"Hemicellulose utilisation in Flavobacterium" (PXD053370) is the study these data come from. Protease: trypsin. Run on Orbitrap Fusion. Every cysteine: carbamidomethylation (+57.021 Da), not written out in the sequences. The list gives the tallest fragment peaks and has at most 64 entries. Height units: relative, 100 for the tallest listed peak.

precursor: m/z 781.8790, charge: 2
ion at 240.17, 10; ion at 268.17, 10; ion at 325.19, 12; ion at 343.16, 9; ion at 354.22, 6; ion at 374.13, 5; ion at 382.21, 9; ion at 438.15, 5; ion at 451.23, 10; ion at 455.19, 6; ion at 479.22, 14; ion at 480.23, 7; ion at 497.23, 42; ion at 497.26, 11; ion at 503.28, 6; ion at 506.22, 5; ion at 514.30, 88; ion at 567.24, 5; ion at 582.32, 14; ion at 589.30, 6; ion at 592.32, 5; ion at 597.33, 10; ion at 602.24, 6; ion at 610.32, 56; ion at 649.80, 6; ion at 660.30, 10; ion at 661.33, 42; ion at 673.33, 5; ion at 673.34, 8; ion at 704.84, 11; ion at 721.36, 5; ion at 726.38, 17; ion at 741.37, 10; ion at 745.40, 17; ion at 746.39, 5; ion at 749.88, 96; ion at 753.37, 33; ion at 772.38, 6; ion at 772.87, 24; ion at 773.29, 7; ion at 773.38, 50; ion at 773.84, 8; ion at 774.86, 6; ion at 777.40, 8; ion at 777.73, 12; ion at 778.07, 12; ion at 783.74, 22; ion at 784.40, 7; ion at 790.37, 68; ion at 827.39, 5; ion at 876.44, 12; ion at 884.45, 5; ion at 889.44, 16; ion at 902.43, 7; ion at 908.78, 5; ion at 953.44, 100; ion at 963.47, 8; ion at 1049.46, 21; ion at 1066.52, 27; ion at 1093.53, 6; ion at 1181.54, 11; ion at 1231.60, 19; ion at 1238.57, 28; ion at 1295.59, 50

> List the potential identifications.
GPIGGDLYEM(ox)PLER, firm

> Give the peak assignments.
{"a(3)": 240.17, "b(3)": 268.17, "b(4)": 325.19, "int IGGD": 343.16, "b(5)": 382.21, "b(6)-H2O": 479.22, "b(6)": 497.23, "y(4)-NH3": 497.26, "y(4)": 514.30, "a(7)": 582.32, "b(7)-H2O": 592.32, "b(7)": 610.32, "y(5)": 661.33, "y(12) 2+": 704.84, "y(13)-CH4SO 2+": 721.36, "y(6)-CH4SO": 726.38, "parent-CH4SO 2+": 749.88, "y(13) 2+": 753.37, "parent-H2O 2+": 772.87, "b(8)": 773.38, "y(6)": 790.37, "y(7)-CH4SO": 889.44, "b(9)": 902.43, "y(7)": 953.44, "b(10)": 1049.46, "y(8)": 1066.52, "y(9)": 1181.54, "y(11)-CH4SO": 1231.60, "y(10)": 1238.57, "y(11)": 1295.59}

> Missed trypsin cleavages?
None present.

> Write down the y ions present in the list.
y4, y5, y6, y7, y8, y9, y10, y11, y12 and y13.